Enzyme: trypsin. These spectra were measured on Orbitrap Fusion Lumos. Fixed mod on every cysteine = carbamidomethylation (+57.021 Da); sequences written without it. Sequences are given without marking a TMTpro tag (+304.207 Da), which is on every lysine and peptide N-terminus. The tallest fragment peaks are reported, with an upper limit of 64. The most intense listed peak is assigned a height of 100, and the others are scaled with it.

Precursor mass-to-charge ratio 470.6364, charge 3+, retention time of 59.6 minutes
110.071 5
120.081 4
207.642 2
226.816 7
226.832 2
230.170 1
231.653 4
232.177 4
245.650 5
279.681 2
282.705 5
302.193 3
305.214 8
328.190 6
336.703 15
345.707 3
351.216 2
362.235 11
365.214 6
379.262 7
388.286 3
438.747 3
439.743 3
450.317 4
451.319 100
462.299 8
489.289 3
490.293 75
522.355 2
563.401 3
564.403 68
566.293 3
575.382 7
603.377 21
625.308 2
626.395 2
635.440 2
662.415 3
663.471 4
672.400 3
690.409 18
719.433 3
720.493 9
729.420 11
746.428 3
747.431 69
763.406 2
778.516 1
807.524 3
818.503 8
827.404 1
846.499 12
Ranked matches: {"GQLSGVIK": "very high, 99%"}
Calculated monoisotopic mass: 1408.8899 Da
Precursor error: -1.8 ppm
Intensity explained: 80%
Bonds covered: 7 of 7
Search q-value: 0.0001
Identified fragments: 451.319 y1 | 490.293 b2 | 747.431 b5 | 564.403 y2 | 603.377 b3 | 690.409 b4 | 846.499 b6 | 729.420 b5-H2O | 362.235 b1 | 720.493 y4 | 305.214 cleaved tag | 462.299 a2 | 818.503 a6 | 575.382 a3 | 282.705 y2(2+) | 663.471 y3 | 719.433 a5 | 672.400 b4-H2O | 807.524 y5 | 662.415 a4